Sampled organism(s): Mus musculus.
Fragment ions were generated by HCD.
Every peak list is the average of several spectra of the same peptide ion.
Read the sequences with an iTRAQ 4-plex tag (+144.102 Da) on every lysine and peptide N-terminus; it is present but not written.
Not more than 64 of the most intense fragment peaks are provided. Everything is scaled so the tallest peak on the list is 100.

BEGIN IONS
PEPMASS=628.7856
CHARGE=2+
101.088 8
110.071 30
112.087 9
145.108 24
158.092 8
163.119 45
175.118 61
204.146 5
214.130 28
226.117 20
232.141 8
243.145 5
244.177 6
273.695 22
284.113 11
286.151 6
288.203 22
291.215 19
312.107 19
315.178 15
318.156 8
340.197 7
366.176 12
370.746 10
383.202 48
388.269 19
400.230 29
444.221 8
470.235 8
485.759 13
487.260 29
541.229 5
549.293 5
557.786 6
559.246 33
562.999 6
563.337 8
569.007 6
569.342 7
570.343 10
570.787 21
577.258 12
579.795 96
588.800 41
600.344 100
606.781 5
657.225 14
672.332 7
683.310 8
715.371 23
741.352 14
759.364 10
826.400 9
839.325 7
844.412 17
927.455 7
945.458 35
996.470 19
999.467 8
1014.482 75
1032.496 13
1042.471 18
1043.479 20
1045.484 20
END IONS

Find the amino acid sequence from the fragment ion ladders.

Precursor record: m/z 628.7856 | charge 2+ | neutral mass 1255.557 Da.

y series, read from the C-terminus, starting from water plus a proton (19.018):
y1 175.118: +156.100 = R
y3 400.230: +225.112 = tentatively P + Q, order unknown
y4 487.260: +87.030 = S
y5 600.344: +113.084 = L/I
y6 715.371: +115.027 = D
y7 844.412: +129.041 = E
y8 945.458: +101.046 = T
From the end of the y ladder to the whole peptide (MH+): 311.11 = S(+79.97) with the terminal +144.10

b-ion ladder, read starting at the N-terminus, from a single proton (1.007):
b1 312.107: +311.100 = S(+79.97) with the terminal +144.10
b ion 657.225: +345.118 = an unresolved gap

What the steps support is S[+79.9663]TEDLS<gap 225.112>R; they leave the rest open. I and L are not distinguished.

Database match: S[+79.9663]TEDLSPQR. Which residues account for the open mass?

225.112 Da is PQ, whose residues add up to 225.111.
Total: 1255.557 Da calculated, 1255.557 Da from the precursor.

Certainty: good
Competing matches: ST[+79.9663]EDLSPQR - speculative
Peak labels, taking the likeliest candidate:
175.118	y1
400.230	y3
487.260	y4
600.344	y5
715.371	y6
844.412	y7
945.458	y8
312.107	b1
657.225	b4
158.092	y1-NH3
286.151	y2-NH3
383.202	y3-NH3
470.235	y4-NH3
826.400	y7-H2O
927.455	y8-H2O
315.178	b2-H3PO4
444.221	b3-H3PO4
559.246	b4-H3PO4
672.332	b5-H3PO4
759.364	b6-H3PO4
839.325	b6-H2O
284.113	a1
579.795	precursor-H3PO4^2+
226.117	int(PQ)
112.087	imm(R-NH3)
145.108	cleaved tag